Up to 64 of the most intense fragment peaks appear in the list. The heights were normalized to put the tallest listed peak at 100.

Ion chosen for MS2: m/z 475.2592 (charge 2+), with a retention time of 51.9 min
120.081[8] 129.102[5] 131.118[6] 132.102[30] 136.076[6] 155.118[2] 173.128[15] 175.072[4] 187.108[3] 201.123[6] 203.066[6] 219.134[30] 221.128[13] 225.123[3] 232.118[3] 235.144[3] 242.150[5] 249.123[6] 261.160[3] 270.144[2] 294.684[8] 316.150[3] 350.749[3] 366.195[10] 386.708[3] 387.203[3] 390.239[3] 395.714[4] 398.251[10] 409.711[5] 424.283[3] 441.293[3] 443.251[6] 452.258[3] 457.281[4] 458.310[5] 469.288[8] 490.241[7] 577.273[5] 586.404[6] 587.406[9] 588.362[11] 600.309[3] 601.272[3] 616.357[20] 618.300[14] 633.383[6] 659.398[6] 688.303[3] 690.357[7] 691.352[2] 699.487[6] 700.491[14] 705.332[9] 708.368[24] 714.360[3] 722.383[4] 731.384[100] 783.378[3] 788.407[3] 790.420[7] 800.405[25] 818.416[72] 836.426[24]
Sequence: LQRAFDSI [high, 98%]
PTMs: none
Chemical formula: C42H68N12O13
Calculated mass: 948.5029 Da
Intensity explained: 68%
Backbone bonds with an ion: 7 of 7
Source protein: Dedicator of cytokinesis protein 8 (DOCK8, Q8NF50)
Organism: Homo sapiens
Precursor neutral mass: 948.504 Da
Interpreted peaks:
132.102	y1
219.134	y2
708.368	y6
836.426	y7
242.150	b2
398.251	b3
469.288	b4
235.144	b4(2+)
616.357	b5
731.384	b6
366.195	b6(2+)
818.416	b7
409.711	b7(2+)
201.123	y2-18
316.150	y3-18
690.357	y6-18
225.123	b2-17
452.258	b4-17
714.360	b6-17
800.405	b7-18
441.293	a4
588.362	a5
790.420	a7
175.072	internal DS-28
203.066	internal DS
490.241	internal RAFD
120.081	Imm-F

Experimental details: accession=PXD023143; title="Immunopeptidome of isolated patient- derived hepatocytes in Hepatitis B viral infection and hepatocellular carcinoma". The origin of the sample is Homo sapiens. Recorded for this sample: extract: HLA-I bound peptides (immunoprecipitation). No protease step here; the peptides were measured undigested. For these measurements the instrument was Orbitrap Fusion Lumos and fragmentation was done by HCD.